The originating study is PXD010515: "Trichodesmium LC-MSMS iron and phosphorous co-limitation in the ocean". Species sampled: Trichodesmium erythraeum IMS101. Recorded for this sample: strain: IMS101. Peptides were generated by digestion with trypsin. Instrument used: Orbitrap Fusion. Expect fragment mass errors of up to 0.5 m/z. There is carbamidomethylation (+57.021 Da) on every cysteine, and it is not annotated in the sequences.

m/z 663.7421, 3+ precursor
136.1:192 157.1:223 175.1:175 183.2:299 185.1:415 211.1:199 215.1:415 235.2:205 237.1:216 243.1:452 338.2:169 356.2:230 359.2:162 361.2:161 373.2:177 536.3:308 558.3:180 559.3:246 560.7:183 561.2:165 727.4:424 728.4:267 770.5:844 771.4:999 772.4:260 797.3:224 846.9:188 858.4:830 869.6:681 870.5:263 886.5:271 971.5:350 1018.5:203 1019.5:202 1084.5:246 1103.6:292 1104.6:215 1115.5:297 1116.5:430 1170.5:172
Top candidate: IPVHVILNPHVGLIGAAIR
Estimated probability: 90%
Elemental formula: C93H157N27O21 | Calculated monoisotopic mass: 1988.2047 Da | Explained intensity: 28% | Species: Trichodesmium erythraeum | Stretches of unproven order: I1-P2, V3-N8, P9-H10, G12-A16, A17-I18
Fragment annotation:
136.1 192 unknown
157.1 223 y1-H2O
175.1 175 y1
183.2 299 unknown
185.1 415 unknown
211.1 199 b2
215.1 415 unknown
235.2 205 unknown
237.1 216 unknown
243.1 452 unknown
338.2 169 unknown
356.2 230 unknown
359.2 162 y3
361.2 161 unknown
373.2 177 unknown
536.3 308 unknown
558.3 180 unknown
559.3 246 unknown
560.7 183 b10++ or y16+++
561.2 165 unknown
727.4 424 unknown
728.4 267 unknown
770.5 844 y8
771.4 999 unknown
772.4 260 unknown
797.3 224 unknown
846.9 188 unknown
858.4 830 unknown
869.6 681 y9
870.5 263 y9 isotope
886.5 271 b8
971.5 350 unknown
1018.5 203 unknown
1019.5 202 unknown
1084.5 246 unknown
1103.6 292 y11
1104.6 215 y11 isotope
1115.5 297 unknown
1116.5 430 unknown
1170.5 172 unknown